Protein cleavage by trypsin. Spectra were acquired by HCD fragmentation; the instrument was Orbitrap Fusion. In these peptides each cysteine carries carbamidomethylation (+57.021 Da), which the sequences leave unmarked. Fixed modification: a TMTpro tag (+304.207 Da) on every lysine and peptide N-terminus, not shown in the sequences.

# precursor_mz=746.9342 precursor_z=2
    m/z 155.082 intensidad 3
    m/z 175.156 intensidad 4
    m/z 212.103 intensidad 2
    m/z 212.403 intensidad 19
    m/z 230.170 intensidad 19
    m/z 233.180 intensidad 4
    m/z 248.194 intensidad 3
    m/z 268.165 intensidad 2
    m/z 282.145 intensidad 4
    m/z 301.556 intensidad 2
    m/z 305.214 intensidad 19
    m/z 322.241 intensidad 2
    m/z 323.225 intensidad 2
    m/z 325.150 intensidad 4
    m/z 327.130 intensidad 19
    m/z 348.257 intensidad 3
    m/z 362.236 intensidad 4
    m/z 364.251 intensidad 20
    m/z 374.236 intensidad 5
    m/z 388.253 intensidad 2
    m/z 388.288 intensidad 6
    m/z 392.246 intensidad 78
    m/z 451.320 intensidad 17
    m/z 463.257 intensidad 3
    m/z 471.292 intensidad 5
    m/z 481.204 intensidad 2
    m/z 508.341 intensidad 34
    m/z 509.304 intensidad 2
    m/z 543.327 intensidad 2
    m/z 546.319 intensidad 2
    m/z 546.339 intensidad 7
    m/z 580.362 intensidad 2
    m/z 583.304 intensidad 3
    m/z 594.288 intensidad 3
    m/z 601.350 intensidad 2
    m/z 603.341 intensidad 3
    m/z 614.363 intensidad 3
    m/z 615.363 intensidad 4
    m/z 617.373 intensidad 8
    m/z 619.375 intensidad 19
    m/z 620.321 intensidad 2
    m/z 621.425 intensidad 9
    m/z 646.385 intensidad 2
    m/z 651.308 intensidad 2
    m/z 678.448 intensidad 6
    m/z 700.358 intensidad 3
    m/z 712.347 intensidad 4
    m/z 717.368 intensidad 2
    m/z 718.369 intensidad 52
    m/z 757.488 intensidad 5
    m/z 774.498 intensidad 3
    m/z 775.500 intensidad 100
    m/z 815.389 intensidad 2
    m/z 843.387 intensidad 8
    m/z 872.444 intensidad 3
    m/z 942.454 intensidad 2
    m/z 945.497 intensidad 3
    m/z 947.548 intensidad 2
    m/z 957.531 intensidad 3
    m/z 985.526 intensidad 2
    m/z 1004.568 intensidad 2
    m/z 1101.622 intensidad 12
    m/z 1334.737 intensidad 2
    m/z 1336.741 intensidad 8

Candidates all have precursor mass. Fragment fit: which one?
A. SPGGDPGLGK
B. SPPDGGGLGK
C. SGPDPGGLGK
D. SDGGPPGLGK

Answer: A
Matched b and y ions: 15 for A, 9 for B, 10 for C and 11 for D.

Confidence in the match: 99%
Assignments: 155.082 [PG internal]; 212.103 [PGG internal]; 268.165 [PGL internal]; 305.214 [tag ion]; 327.130 [PGGD internal]; 364.251 [a1]; 388.253 [y5++]; 392.246 [b1]; 451.320 [y1]; 471.292 [b2-H2O]; 481.204 [PGGDPG internal]; 508.341 [y2]; 546.319 [b3]; 603.341 [b4]; 621.425 [y3]; 678.448 [y4]; 700.358 [b5-H2O]; 718.369 [b5]; 775.500 [y5]; 872.444 [b7]; 947.548 [y7]; 957.531 [a8]; 985.526 [b8]; 1004.568 [y8]; 1101.622 [y9]